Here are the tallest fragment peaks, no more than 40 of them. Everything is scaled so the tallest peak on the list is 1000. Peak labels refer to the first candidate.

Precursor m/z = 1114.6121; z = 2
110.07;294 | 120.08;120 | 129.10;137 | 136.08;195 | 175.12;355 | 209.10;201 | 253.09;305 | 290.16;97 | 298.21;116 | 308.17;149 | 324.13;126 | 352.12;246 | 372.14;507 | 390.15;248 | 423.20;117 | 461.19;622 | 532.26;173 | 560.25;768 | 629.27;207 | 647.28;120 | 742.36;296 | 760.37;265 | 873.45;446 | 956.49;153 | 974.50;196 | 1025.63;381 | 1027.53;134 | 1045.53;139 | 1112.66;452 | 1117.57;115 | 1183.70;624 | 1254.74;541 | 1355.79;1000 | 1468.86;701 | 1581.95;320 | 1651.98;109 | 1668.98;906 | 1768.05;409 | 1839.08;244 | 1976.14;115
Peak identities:
175.12  y1 +R
1025.63  y9
1112.66  y10 +S
1183.70  y11 +A
1254.74  y12 +A
1355.79  y13 +T
1468.86  y14 +L
1581.95  y15 +L
1668.98  y16 +S
1768.05  y17 +V
1839.08  y18 +A
1976.14  y19 +H
253.09  b2 +HD
390.15  b3 +H
461.19  b4 +A
560.25  b5 +V
647.28  b6 +S
760.37  b7 +L
873.45  b8 +L
974.50  b9 +T
1045.53  b10 +A
372.14  b3-H2O
629.27  b6-H2O
742.36  b7-H2O
956.49  b9-H2O
532.26  a5
209.10  int(HA)
298.21  int(IAL)
308.17  int(HAV)
324.13  int(DHA)
423.20  int(DHAV)
110.07  imm(H)
First choice: HDHAVSLLTAASPTIALLLER
Estimated confidence: 90%
Precursor mass error: -10.2 ppm
Share of listed intensity explained: 91%
Backbone bonds with an ion: 12 of 20
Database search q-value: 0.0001
Species: Homo sapiens
Order not fixed by the main ion series: H1-D2, P13-E20

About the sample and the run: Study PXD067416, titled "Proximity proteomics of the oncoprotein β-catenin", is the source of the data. Taxonomy: Homo sapiens. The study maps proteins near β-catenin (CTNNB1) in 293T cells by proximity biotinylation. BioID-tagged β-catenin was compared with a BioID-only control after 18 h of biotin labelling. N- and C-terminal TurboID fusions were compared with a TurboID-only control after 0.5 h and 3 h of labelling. Experimental condition: strain: HEK293T; material: cells, streptavidin pull-down of biotinylated proteins; treatment: biotin; dose: 500 µM biotin; time: 3 h biotin labelling; medium: DMEM with 10% fetal bovine serum. Proteolytic enzyme: trypsin. Instrument = LTQ Orbitrap Velos; fragmentation = HCD.